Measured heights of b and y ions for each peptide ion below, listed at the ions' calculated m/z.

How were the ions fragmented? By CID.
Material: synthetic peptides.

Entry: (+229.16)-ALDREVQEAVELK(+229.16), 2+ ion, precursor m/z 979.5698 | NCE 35
715.414 / 100 "y(10)++"
1469.780 / 40 "b(11)"
788.508 / 34 "y(5)"
376.276 / 32 "y(1)"
489.360 / 31 "y(2)"
735.393 / 31 "b(11)++"
1170.632 / 29 "b(8)"
529.318 / 25 "b(3)"
618.402 / 22 "y(3)"
1582.864 / 21 "b(12)"
1340.737 / 17 "b(10)"
1429.821 / 15 "y(10)"
1144.677 / 14 "y(8)"
1041.589 / 12 "b(7)"
1273.720 / 12 "y(9)"
717.471 / 11 "y(4)"
814.462 / 10 "b(5)"
670.872 / 9 "b(10)++"
917.551 / 9 "y(6)"
1241.669 / 9 "b(9)"
621.338 / 8 "b(9)++"
913.530 / 8 "b(6)"
585.819 / 6 "b(8)++"
685.419 / 6 "b(4)"
1045.609 / 6 "y(7)"
772.928 / 5 "y(11)++"
791.936 / 5 "b(12)++"
301.207 / 3 "b(1)"
829.470 / 3 "y(12)++"
414.291 / 2 "b(2)"
457.269 / 1 "b(6)++"
523.308 / 1 "y(7)++"

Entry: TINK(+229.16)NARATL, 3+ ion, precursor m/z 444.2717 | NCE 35
558.838 / 100 "y(8)++"
600.357 / 16 "b(9)++"
400.745 / 15 "b(5)++"
436.264 / 14 "b(6)++"
645.368 / 14 "y(6)"
343.724 / 13 "b(4)++"
215.139 / 9 "b(2)"
549.833 / 8 "b(8)++"
460.288 / 6 "y(4)"
501.816 / 6 "y(7)++"
531.325 / 6 "y(5)"
230.648 / 3 "y(4)++"
329.182 / 2 "b(3)"
514.314 / 2 "b(7)++"
233.150 / 1 "y(2)"
323.188 / 1 "y(6)++"
615.380 / 1 "y(9)++"

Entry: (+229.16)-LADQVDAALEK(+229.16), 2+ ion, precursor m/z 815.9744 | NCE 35
529.318 / 100 "b(3)"
760.477 / 73 "y(5)"
871.472 / 57 "b(6)"
1102.631 / 32 "y(8)"
376.276 / 31 "y(1)"
875.504 / 22 "y(6)"
505.318 / 18 "y(2)"
618.402 / 18 "y(3)"
343.254 / 17 "b(1)"
657.377 / 17 "b(4)"
756.445 / 15 "b(5)"
414.291 / 13 "b(2)"
689.440 / 13 "y(4)"
1013.547 / 13 "b(8)"
942.509 / 9 "b(7)"
974.572 / 9 "y(7)"
1217.657 / 6 "y(9)"
1288.695 / 6 "y(10)"
1126.631 / 5 "b(9)"
1255.673 / 5 "b(10)"
487.790 / 2 "y(7)++"

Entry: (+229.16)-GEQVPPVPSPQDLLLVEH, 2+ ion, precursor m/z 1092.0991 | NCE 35
936.535 / 100 "b(7)"
740.414 / 72 "b(5)"
1247.663 / 18 "y(11)"
1443.784 / 17 "y(13)"
1120.620 / 16 "b(9)"
723.440 / 12 "y(6)"
1063.578 / 10 "y(9)"
497.272 / 7 "y(4)"
722.396 / 7 "y(13)++"
837.467 / 7 "b(6)"
838.467 / 7 "y(7)"
949.007 / 7 "y(17)++"
1460.758 / 7 "b(12)"
384.188 / 6 "y(3)"
610.356 / 5 "y(5)"
643.361 / 5 "b(4)"
1033.588 / 5 "b(8)"
1346.731 / 4 "y(12)"
1686.926 / 4 "b(14)"
820.456 / 3 "y(15)++"
1573.842 / 3 "b(13)"
966.525 / 2 "y(8)"
1345.731 / 2 "b(11)"
1800.010 / 2 "b(15)"
1899.079 / 2 "b(16)"
770.922 / 1 "y(14)++"

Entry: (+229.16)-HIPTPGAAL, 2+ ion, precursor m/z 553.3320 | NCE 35
487.785 / 100 "b(8)++"
678.414 / 60 "b(4)"
452.266 / 48 "b(7)++"
428.250 / 46 "y(5)"
480.313 / 25 "b(2)"
416.748 / 16 "b(6)++"
626.351 / 13 "y(7)"
903.525 / 5 "b(7)"
367.229 / 3 "b(1)"
203.139 / 1 "y(2)"
339.710 / 1 "b(4)++"
739.435 / 1 "y(8)"
832.488 / 1 "b(6)"

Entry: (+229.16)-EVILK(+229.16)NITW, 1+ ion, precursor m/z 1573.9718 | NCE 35
1268.834 / 100 "b(7)"
1155.750 / 98 "b(6)"
1369.882 / 67 "b(8)"
1041.707 / 54 "b(5)"
1215.766 / 17 "y(8)"
890.530 / 13 "y(5)"
1003.614 / 13 "y(6)"
684.449 / 12 "b(4)"
1116.698 / 10 "y(7)"
571.365 / 9 "b(3)"
458.281 / 3 "b(2)"

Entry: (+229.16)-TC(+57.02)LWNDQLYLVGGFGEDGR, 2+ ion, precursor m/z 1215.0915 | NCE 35
1019.482 / 100 "b(6)"
1410.701 / 70 "y(13)"
794.343 / 53 "y(8)"
1635.840 / 47 "b(11)"
1169.559 / 35 "y(11)"
1423.688 / 34 "b(9)"
1536.772 / 33 "b(10)"
893.411 / 24 "y(9)"
1006.495 / 24 "y(10)"
1260.624 / 22 "b(8)"
1147.540 / 21 "b(7)"
1639.771 / 21 "y(15)"
1825.850 / 17 "y(16)"
790.412 / 13 "b(4)"
904.455 / 13 "b(5)"
604.333 / 12 "b(3)"
1525.728 / 12 "y(14)"
1282.643 / 11 "y(12)"
491.249 / 9 "b(2)"
1692.862 / 8 "b(12)"
737.321 / 7 "y(7)"
533.231 / 5 "y(5)"
680.300 / 4 "y(6)"
1938.934 / 4 "y(17)"
1749.883 / 3 "b(13)"
476.210 / 2 "y(4)"
763.368 / 2 "y(14)++"
1049.986 / 2 "y(18)++"
1896.952 / 2 "b(14)"
347.167 / 1 "y(3)"
1953.973 / 1 "b(15)"

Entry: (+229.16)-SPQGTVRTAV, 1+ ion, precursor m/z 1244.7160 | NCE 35
955.552 / 100 "b(7)"
928.521 / 92 "y(9)"
1127.637 / 77 "b(9)"
799.451 / 73 "b(6)"
700.383 / 53 "b(5)"
1056.600 / 45 "b(8)"
703.410 / 32 "y(7)"
542.314 / 21 "b(3)"
599.335 / 21 "b(4)"
446.272 / 11 "y(4)"
545.341 / 9 "y(5)"
831.468 / 4 "y(8)"
646.388 / 3 "y(6)"

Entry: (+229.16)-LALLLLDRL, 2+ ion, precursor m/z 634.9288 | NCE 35
569.381 / 100 "b(8)++"
981.655 / 44 "b(7)"
288.203 / 35 "y(2)"
926.603 / 31 "y(8)"
753.544 / 27 "b(5)"
414.291 / 23 "b(2)"
527.375 / 21 "b(3)"
343.254 / 20 "b(1)"
640.460 / 17 "b(4)"
855.566 / 13 "y(7)"
516.314 / 11 "y(4)"
463.805 / 10 "y(8)++"
629.398 / 10 "y(5)"
866.628 / 10 "b(6)"
742.482 / 8 "y(6)"
403.230 / 4 "y(3)"
428.287 / 4 "y(7)++"
315.203 / 3 "y(5)++"

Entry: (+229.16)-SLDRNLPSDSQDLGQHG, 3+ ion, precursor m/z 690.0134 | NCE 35
779.389 / 100 "b(12)++"
928.541 / 93 "b(6)"
657.846 / 63 "b(10)++"
614.330 / 61 "b(9)++"
864.442 / 23 "b(14)++"
511.262 / 22 "y(5)"
956.407 / 17 "y(9)"
835.931 / 15 "b(13)++"
841.380 / 13 "y(8)"
545.313 / 12 "b(3)"
626.289 / 8 "y(6)"
213.098 / 7 "y(2)"
721.875 / 7 "b(11)++"
762.363 / 6 "y(14)++"
408.232 / 4 "b(5)++"
570.749 / 4 "y(11)++"
627.291 / 4 "y(12)++"
398.178 / 3 "y(4)"
430.286 / 3 "b(2)"
464.774 / 3 "b(6)++"
876.419 / 3 "y(16)++"
1140.492 / 3 "y(11)"
513.301 / 2 "b(7)++"
556.817 / 2 "b(8)++"
815.457 / 2 "b(5)"
819.877 / 2 "y(15)++"
351.211 / 1 "b(4)++"
522.223 / 1 "y(10)++"
701.414 / 1 "b(4)"
754.348 / 1 "y(7)"
1025.594 / 1 "b(7)"
1227.653 / 1 "b(9)"

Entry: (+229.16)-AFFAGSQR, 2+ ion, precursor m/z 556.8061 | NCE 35
812.405 / 100 "y(7)"
666.381 / 87 "b(4)"
723.403 / 72 "b(5)"
810.435 / 68 "b(6)"
938.493 / 64 "b(7)"
448.276 / 63 "b(2)"
595.344 / 63 "b(3)"
665.337 / 57 "y(6)"
301.207 / 52 "b(1)"
518.268 / 37 "y(5)"
175.119 / 24 "y(1)"
447.231 / 14 "y(4)"
303.178 / 10 "y(2)"
390.210 / 5 "y(3)"
224.119 / 3 "y(4)++"

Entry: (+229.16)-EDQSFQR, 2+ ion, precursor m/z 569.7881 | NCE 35
474.240 / 100 "b(2)"
665.337 / 81 "y(5)"
689.330 / 25 "b(4)"
964.457 / 22 "b(6)"
836.399 / 21 "b(5)"
780.363 / 14 "y(6)"
537.278 / 12 "y(4)"
602.298 / 12 "b(3)"
359.213 / 11 "b(1)"
175.119 / 6 "y(1)"
450.246 / 3 "y(3)"
269.143 / 2 "y(4)++"
303.178 / 2 "y(2)"

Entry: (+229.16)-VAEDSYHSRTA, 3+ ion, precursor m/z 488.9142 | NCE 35
644.345 / 100 "b(4)"
434.236 / 86 "y(4)"
571.295 / 82 "y(5)"
411.199 / 80 "y(7)++"
286.151 / 77 "y(5)++"
468.712 / 54 "y(8)++"
731.377 / 43 "b(5)"
894.441 / 33 "b(6)"
529.318 / 31 "b(3)"
516.253 / 21 "b(7)++"
400.276 / 18 "b(2)"
367.683 / 17 "y(6)++"
559.769 / 10 "b(8)++"
734.358 / 10 "y(6)"
688.344 / 9 "b(10)++"
821.390 / 9 "y(7)"
347.204 / 8 "y(3)"
568.752 / 7 "y(10)++"
329.239 / 5 "b(1)"
637.820 / 5 "b(9)++"
191.103 / 2 "y(2)"
533.233 / 2 "y(9)++"

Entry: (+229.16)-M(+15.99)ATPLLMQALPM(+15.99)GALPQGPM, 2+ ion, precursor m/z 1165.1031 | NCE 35
1014.475 / 100 "y(10)"
1315.732 / 76 "b(10)"
529.244 / 41 "y(5)"
1800.962 / 31 "b(15)"
1127.559 / 12 "y(11)"
642.328 / 8 "y(6)"
1202.647 / 8 "b(9)"
1687.878 / 5 "b(14)"
1003.552 / 4 "b(7)"
1131.610 / 4 "b(8)"
1326.654 / 4 "y(13)"
872.511 / 3 "b(6)"
1198.596 / 3 "y(12)"
1457.695 / 3 "y(14)"
549.290 / 2 "b(3)"
770.387 / 2 "y(8)"
1559.820 / 2 "b(12)"
1780.916 / 2 "y(17)"
432.191 / 1 "y(4)"
759.427 / 1 "b(5)"
1570.779 / 1 "y(15)"